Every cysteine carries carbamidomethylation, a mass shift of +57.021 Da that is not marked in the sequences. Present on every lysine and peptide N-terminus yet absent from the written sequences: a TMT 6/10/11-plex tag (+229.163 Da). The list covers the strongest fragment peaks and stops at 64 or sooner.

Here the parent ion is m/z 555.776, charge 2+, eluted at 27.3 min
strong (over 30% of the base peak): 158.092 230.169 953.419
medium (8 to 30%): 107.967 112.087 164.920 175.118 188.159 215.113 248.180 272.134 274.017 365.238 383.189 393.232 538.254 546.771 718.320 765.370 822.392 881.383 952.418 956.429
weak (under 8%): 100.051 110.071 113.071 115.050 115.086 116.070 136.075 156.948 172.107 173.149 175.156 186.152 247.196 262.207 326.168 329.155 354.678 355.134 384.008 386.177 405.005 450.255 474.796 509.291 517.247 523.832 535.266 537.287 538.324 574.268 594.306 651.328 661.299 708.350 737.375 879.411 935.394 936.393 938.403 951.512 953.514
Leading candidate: YGSGGGGGGGR (99%)
PTMs: only the fixed ones
Matched intensity: 56%
Cleavages seen: 10 of 10
Protein: Keratin, type II cytoskeletal 1 (KRT1, P04264)
Location: 539-549
Measured neutral mass: 1109.537 Da
Peaks accounted for:
* 230.169 = tag ion
* 158.092 = y(1)-17
* 718.320 = y(10)
* 175.118 = y(1)
* 393.232 = b(1)
* 365.238 = a(1)
* 215.113 = y(2)-17
* 272.134 = y(3)-17
* 112.087 = imm(R-17)
* 765.370 = b(7)
* 822.392 = b(8)
* 546.771 = p-18^2
* 136.075 = imm(Y)
* 661.299 = y(9)
* 708.350 = b(6)
* 574.268 = y(8)
* 329.155 = y(4)-17
* 651.328 = b(5)
* 450.255 = b(2)
* 737.375 = a(7)
* 879.411 = b(9)
* 594.306 = b(4)
* 537.287 = b(3)
* 386.177 = y(5)-17
* 517.247 = y(7)
* 509.291 = a(3)

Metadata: The origin of the sample is Mus musculus. The sample: material: CD4+ T cell blasts; extract: streptavidin affinity purification; mixed: p110δ-AviTag vs control pull-down, unstimulated vs TCR-stimulated. Peptides were produced with trypsin as the protease. Instrument = Q Exactive Plus; fragmentation = HCD.